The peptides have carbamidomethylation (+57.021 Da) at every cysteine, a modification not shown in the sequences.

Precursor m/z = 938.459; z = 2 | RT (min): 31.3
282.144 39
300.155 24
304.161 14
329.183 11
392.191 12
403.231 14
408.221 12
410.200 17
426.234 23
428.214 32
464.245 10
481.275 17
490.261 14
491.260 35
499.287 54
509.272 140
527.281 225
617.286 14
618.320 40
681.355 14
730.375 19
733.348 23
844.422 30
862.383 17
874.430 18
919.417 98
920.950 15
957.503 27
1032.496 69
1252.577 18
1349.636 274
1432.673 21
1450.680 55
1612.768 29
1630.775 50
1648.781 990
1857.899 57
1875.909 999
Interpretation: AGVPTTPGYLGEDQSVER 0.99
Chemical formula: C80H126N22O30
Intensity explained: 92%
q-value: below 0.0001
Protein match: Methylcrotonyl-CoA carboxylase biotin-containing subunit (CCNA_02250, A0A0H3C9X8)
Protein's organism: Caulobacter vibrioides
Observed mass: 1874.903 Da
Order not shown by the fragments: A1-G2, P4-T5, E17-R18
Ions assigned:
282.144 39 internal PTT-18
300.155 24 internal PTT
304.161 14 y2
329.183 11 ?
392.191 12 ?
403.231 14 y3
408.221 12 b5-18
410.200 17 ?
426.234 23 b5
428.214 32 ?
464.245 10 ?
481.275 17 ?
490.261 14 y4
491.260 35 ?
499.287 54 a6
509.272 140 b6-18
527.281 225 b6
617.286 14 ?
618.320 40 y5
681.355 14 b8
730.375 19 ?
733.348 23 y6
844.422 30 b9
862.383 17 y7
874.430 18 y16^2
919.417 98 y8
920.950 15 ?
957.503 27 b10
1032.496 69 y9
1252.577 18 y11
1349.636 274 y12
1432.673 21 y13-18
1450.680 55 y13
1612.768 29 ?
1630.775 50 y15-18
1648.781 990 y15
1857.899 57 ?
1875.909 999 precursor

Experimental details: Species sampled: Caulobacter vibrioides NA1000. Conditions of this sample: strain: NA1000; material: whole cells. Proteins were proteolysed with trypsin. The data come from timsTOF Pro.